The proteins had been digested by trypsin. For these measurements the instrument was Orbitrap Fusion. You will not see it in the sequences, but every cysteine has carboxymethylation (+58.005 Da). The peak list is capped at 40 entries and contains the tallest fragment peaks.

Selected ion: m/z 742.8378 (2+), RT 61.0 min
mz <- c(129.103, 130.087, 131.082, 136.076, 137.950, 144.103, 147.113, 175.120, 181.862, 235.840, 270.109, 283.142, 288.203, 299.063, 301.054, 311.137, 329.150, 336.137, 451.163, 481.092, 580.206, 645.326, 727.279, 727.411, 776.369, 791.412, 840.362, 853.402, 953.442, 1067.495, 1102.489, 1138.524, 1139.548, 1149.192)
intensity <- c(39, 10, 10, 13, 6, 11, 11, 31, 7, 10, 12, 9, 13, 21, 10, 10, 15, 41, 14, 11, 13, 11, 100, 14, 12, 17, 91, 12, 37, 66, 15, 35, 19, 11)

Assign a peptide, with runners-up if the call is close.
ASSTANLIFEDCR [99%]

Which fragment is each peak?
131.082: a2, 175.120: y1, 329.150: b4-H2O, 336.137: y2, 451.163: y3, 580.206: y4, 645.326: b7, 727.279: y5, 840.362: y6, 953.442: y7, 1067.495: y8, 1138.524: y9

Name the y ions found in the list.
y1, y2, y3, y4, y5, y6, y7, y8 and y9.